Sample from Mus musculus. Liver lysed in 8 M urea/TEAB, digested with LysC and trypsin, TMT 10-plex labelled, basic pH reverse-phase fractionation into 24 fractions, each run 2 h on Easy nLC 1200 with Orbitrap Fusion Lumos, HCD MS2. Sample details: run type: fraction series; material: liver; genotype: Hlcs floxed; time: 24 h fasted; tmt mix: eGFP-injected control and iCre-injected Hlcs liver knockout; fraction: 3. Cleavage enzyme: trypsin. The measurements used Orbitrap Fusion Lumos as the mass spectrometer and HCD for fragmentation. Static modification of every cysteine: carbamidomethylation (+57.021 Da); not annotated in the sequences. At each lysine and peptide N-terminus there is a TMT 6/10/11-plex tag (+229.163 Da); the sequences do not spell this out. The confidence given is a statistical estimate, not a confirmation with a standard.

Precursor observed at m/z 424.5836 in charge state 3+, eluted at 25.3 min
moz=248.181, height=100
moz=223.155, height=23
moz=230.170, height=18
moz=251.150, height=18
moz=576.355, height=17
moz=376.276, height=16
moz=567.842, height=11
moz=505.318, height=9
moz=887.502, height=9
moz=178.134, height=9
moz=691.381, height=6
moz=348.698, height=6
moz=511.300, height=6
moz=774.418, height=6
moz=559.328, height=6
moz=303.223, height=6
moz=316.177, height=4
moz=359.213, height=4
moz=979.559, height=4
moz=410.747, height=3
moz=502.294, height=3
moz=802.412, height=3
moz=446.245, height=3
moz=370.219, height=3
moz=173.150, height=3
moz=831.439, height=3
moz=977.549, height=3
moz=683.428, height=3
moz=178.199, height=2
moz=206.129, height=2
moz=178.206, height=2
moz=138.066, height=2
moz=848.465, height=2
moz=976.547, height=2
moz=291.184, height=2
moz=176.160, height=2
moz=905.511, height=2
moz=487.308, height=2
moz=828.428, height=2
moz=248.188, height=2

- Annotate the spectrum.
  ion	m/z
whole tag	230.17
y3	576.36
y1	376.28
y2	505.32
b4++	348.70
y3-NH3	559.33
b1	359.21
y2-H2O	487.31

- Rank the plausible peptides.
  ELHSAEK (prob. 98%)